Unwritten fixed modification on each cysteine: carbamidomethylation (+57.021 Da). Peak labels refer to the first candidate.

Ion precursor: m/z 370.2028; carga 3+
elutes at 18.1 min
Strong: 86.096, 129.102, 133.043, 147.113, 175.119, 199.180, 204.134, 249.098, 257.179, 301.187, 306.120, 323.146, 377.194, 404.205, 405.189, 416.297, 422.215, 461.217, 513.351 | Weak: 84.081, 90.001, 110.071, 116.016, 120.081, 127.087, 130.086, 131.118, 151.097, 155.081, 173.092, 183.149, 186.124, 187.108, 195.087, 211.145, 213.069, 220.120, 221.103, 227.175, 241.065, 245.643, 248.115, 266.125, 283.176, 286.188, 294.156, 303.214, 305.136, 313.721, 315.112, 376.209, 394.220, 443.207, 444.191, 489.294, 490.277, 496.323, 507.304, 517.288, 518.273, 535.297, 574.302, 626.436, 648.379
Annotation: 84.081 is Imm-K-NH3; 86.096 is Imm-L/I; 110.071 is Imm-H; 127.087 is int. PG-CO; 129.102 is y1-H2O; 130.086 is y1-NH3; 133.043 is Imm-C(cam); 147.113 is y1; 151.097 is y3++; 155.081 is int. PG; 186.124 is y2-H2O; 187.108 is y2-NH3; 195.087 is int. HG; 199.180 is int. IL-CO; 204.134 is y2; 227.175 is int. IL; 248.115 is b2-H2O; 249.098 is b2-NH3; 266.125 is b2; 283.176 is y3-H2O; 294.156 is int. HGV; 301.187 is y3; 305.136 is b3-H2O; 306.120 is b3-NH3; 315.112 is int. CPG; 323.146 is b3; 394.220 is a4; 404.205 is b4-H2O; 405.189 is b4-NH3; 422.215 is b4; 443.207 is y4-H2O; 444.191 is y4-NH3; 461.217 is y4; 507.304 is a5; 517.288 is b5-H2O; 518.273 is b5-NH3; 535.297 is b5; 574.302 is y5; 648.379 is b6
Shortlist:
1) QHGVILCPGK - 0.99
Modified residues: only the fixed ones | Mass error: +0.6 ppm | Explained intensity: 66% | Backbone bonds with an ion: 8 of 9 | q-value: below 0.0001 | Protein match: glutamate dehydrogenase (NADP(+)) (TGME49_293180, A0A125YZM4) | Neutral mass: 1107.587 Da

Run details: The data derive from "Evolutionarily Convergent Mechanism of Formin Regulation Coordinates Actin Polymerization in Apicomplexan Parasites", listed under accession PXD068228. The sample analysed here came from Toxoplasma gondii ME49. Experimental condition: strain: ME49; extract: in-gel tryptic digest. Digestion protease: trypsin. The data come from Orbitrap Eclipse.